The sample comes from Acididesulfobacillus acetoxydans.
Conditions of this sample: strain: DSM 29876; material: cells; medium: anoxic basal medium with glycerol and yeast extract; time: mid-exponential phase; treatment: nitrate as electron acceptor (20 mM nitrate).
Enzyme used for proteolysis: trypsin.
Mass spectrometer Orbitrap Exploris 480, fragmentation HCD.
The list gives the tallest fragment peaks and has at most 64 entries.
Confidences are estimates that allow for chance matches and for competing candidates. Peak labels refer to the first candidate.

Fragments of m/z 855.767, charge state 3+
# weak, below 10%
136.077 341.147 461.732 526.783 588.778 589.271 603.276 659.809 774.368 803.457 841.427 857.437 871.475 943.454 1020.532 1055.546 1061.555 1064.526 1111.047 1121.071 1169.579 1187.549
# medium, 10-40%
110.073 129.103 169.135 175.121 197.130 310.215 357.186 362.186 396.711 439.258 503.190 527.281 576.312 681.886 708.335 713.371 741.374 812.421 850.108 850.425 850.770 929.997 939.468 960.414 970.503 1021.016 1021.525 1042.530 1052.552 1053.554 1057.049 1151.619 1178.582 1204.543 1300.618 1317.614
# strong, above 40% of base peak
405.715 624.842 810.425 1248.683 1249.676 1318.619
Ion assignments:
* 810.425 = y8
* 1249.676 = y12 13C
* 624.842 = y12^2
* 1248.683 = y12
* 405.715 = y8^2
* 1318.619 = b12 13C
* 939.468 = y9
* 576.312 = y6
* 1317.614 = b12
* 1204.543 = b11
* 960.414 = b9
* 1053.554 = y10 13C
* 197.130 = int. PV
* 1052.552 = y10
* 439.258 = int. PVIE
* 169.135 = int. PV-CO
* 175.121 = y1
* 713.371 = y7
* 110.073 = immonium H
* 357.186 = y7^2
* 396.711 = y8-H2O^2
* 310.215 = int. IPV
* 1151.619 = y11
* 503.190 = int. SYHD
* 341.147 = b4-H2O
* 461.732 = y9-NH3^2
* 526.783 = y10^2
* 136.077 = immonium Y
Peptide candidates: {"EGATVSYHDPFIPVIEPHGGSTVR": "fairly confident, 90%"}
Elemental formula: C115H173N31O36
Theoretical neutral mass: 2564.2660 Da
Explained intensity: 65%
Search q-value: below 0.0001
Organism: Acididesulfobacillus acetoxydans
Measured neutral mass: 2564.279 Da
Residues the ladder does not order: E1-D9, P10-F11, G19-V23